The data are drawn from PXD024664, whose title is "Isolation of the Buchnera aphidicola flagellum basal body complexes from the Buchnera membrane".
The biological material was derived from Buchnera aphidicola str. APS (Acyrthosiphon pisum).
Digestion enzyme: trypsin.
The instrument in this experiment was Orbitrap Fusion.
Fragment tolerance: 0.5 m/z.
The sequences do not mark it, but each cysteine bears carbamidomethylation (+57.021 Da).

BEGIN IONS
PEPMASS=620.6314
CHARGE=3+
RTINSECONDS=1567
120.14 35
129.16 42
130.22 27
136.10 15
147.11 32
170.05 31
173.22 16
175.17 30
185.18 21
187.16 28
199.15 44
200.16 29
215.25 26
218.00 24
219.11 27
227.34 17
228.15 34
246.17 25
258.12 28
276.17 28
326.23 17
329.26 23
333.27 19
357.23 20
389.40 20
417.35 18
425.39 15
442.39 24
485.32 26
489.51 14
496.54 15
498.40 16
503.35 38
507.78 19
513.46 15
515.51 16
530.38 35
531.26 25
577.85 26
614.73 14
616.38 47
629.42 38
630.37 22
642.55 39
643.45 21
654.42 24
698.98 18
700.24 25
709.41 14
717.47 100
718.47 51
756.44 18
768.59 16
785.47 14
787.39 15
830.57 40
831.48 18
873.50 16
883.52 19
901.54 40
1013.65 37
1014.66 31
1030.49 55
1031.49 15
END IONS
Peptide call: NMSHTESNELTLNLEK
P(correct): 99%
Next best: none
Precursor mass error: -0.4 ppm
Intensity explained: 42%
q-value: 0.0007
Source protein: Flagellar motor switch protein FliG (fliG, P57176)
Observed mass: 1858.872 Da
Order taken from the database: H4-E6
Peaks accounted for: 129.16 is y1-H2O | 147.11 is y1 | 228.15 is b2-H2O | 246.17 is b2 | 276.17 is y2 | 333.27 is b3 | 389.40 is y3 | 442.39 is b8-H2O²⁺ | 485.32 is y4-H2O | 503.35 is y4 | 616.38 is y5 | 700.24 is b6 | 717.47 is y6 | 718.47 is y6 13C | 787.39 is b7 | 830.57 is y7 | 831.48 is y7 13C | 873.50 is y15²⁺ | 901.54 is b8 | 1030.49 is b9 | 1031.49 is b9 13C